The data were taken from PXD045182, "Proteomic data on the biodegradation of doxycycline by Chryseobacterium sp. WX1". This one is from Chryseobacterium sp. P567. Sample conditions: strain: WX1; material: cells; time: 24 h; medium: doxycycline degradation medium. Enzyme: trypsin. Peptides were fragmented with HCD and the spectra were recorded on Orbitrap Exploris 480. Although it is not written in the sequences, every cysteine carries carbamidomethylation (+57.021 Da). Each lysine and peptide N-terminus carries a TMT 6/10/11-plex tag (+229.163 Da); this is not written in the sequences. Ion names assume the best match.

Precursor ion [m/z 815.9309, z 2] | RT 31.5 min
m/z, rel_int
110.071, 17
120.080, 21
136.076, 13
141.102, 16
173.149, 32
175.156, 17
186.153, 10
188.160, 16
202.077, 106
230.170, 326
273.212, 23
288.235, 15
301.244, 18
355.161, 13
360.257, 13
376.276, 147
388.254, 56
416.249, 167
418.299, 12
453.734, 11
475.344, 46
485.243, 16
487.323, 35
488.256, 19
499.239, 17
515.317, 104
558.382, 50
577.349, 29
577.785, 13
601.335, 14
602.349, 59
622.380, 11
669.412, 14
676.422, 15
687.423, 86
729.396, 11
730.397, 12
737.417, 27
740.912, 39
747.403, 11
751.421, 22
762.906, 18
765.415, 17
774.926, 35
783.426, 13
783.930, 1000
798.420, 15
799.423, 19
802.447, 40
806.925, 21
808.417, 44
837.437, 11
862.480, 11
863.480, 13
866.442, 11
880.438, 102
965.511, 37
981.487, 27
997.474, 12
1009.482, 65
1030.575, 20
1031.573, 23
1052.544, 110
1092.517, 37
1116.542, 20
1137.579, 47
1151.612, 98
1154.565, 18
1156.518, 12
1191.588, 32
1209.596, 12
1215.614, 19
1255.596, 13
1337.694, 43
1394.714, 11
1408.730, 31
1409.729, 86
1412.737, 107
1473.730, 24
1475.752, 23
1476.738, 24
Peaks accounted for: 376.276 y1, 475.344 y2, 622.380 y3, 751.421 y4, 866.442 y5, 1116.542 y7, 1215.614 y8, 416.249 b1, 515.317 b2, 602.349 b3, 765.415 b4, 880.438 b5, 1009.482 b6, 1156.518 b7, 1255.596 b8, 558.382 y3-CH4SO, 687.423 y4-CH4SO, 802.447 y5-CH4SO, 965.511 y6-CH4SO, 1052.544 y7-CH4SO, 1151.612 y8-CH4SO, 747.403 b4-H2O, 1092.517 b7-CH4SO, 1191.588 b8-CH4SO, 388.254 a1, 487.323 a2, 737.417 a4, 981.487 a6, 783.930 prec-CH4SO++, 806.925 prec-H2O++, 136.076 imm(Y), 230.170 intact tag
Proposed sequence: WVSYDEM[Oxidation]VK [very high]
Elemental formula: C69[13C]8H117N13[15N]2O21S
Share of listed intensity explained: 70%
Observed mass: 1629.847 Da
Residues whose order the peaks leave open: none